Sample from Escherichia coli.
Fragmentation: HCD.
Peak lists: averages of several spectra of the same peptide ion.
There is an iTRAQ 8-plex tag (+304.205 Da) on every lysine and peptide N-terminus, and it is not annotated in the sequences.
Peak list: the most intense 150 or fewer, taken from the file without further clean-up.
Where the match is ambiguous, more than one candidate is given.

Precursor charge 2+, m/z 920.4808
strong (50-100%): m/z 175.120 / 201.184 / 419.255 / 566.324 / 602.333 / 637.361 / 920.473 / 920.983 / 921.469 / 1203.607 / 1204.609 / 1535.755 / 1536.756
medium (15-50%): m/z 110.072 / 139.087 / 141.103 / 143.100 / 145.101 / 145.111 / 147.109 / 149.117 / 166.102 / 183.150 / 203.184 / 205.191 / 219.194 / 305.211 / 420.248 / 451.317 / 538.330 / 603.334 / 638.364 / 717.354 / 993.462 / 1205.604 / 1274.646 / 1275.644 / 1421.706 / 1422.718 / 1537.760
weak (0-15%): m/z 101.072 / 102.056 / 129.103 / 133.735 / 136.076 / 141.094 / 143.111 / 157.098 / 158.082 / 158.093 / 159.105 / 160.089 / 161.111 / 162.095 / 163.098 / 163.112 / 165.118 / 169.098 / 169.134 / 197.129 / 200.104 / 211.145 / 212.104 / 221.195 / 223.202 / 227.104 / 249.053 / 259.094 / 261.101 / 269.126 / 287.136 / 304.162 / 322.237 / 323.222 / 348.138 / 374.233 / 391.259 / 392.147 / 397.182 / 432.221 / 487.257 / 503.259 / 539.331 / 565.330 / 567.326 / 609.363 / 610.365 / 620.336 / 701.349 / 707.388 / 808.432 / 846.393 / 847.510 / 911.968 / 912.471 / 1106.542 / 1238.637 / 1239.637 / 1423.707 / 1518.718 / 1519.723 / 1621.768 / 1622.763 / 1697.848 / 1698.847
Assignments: 175.120: y1, 304.162: y2, 432.221: y3, 503.259: y4, 602.333: y5, 717.354: y6, 846.393: y7, 993.462: y8, 1106.542: y9, 1203.607: y10, 1274.646: y11, 1421.706: y12, 419.255: b1, 566.324: b2, 637.361: b3, 847.510: b5, 1238.637: b8, 158.093: y1-17, 287.136: y2-17, 620.336: b3-17, 391.259: a1, 538.330: a2, 609.363: a3, 911.968: p-17^2, 920.473: p^2, 141.103: internal AP-28, 169.098: internal AP, 183.150: internal PI-28, 200.104: internal AQ, 211.145: internal PI, 392.147: internal FED, 487.257: internal PIFE, 701.349: internal PIFEDV, 101.072: Q immonium, 102.056: E immonium, 305.211: cleaved tag, 539.331: a2 13C, 567.326: b2 13C, 603.334: y5 13C, 610.365: a3 13C, 638.364: b3 13C, 912.471: p-17^2 13C, 920.983: p^2 13C, 1204.609: y10 13C, 1205.604: y10 13C2, 1239.637: b8 13C, 1275.644: y11 13C, 1422.718: y12 13C, 1423.707: y12 13C2
Candidate sequences:
#1 NFAPIFEDVAQER: 99%
Modified residues: only the fixed ones
Elemental formula: C76[13C]7H126N21[15N]O25
Calculated mass: 1838.9470 Da
Share of listed intensity explained: 57%
Cleavages seen: 12 of 12
Protein: Thioredoxin 2 (trxC, P0AGG4)
Residues: 69-81
Organism: Escherichia coli
Order not fixed by the main ion series: none